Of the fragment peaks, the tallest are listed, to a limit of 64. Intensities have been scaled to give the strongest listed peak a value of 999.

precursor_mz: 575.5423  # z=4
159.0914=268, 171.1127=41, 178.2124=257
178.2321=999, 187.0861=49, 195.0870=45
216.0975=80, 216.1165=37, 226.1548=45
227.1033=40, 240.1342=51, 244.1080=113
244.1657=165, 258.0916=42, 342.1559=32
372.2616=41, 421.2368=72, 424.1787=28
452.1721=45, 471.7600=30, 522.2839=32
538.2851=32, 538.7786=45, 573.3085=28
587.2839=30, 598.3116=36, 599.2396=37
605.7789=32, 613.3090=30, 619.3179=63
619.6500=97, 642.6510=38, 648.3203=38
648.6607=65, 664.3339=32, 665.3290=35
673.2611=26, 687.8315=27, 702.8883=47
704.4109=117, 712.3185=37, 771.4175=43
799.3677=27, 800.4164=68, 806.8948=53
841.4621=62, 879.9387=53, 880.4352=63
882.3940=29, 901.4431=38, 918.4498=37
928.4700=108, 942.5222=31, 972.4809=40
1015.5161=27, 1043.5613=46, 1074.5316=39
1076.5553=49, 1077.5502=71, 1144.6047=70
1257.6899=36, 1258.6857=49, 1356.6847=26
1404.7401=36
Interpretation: LGWSPC[+57.0215]GHFLTTTHGFQKPK
P(correct): 99%
Modifications: carbamidomethylation on C6; Calculated mass: 2298.1368 Da; Error: +1.4 ppm; Share of listed intensity explained: 41%; Backbone bonds with an ion: 14 of 19; Observed mass: 2298.140 Da; Stretches of unproven order: L1-G2, C6-G7, G15-Q17, P19-K20
Annotated peaks: 159.0914 = imm(W) | 244.1657 = y2 | 704.4109 = y6 | 928.4700 = y16²⁺ | 619.6500 = y16³⁺ isotope | 421.2368 = y7²⁺ | 1144.6047 = y10 | 648.6607 = y17³⁺ isotope | 880.4352 = y15²⁺ isotope | 619.3179 = y16³⁺ | 841.4621 = y7 | 879.9387 = y15²⁺ | 1258.6857 = y11 isotope | 702.8883 = y12²⁺ | 1043.5613 = y9 | 226.1548 = y2-H2O | 452.1721 = internal PC[+57.0215]GH | 771.4175 = y13²⁺ | 372.2616 = y3 | 171.1127 = b2 | 648.3203 = y17³⁺ | 712.3185 = internal PC[+57.0215]GHFL | 599.2396 = internal PC[+57.0215]GHF | 1404.7401 = y12 | 1257.6899 = y11 | 522.2839 = y9²⁺ | 342.1559 = internal GHF | 942.5222 = y8 | 471.7600 = y8²⁺

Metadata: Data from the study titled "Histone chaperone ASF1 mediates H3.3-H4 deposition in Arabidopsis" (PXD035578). Origin (species): Arabidopsis thaliana. Recorded for this sample: strain: Col-0; method: IP-MS, 140 min gradient, Orbitrap. Protease used: trypsin. Tandem mass spectra were obtained by HCD.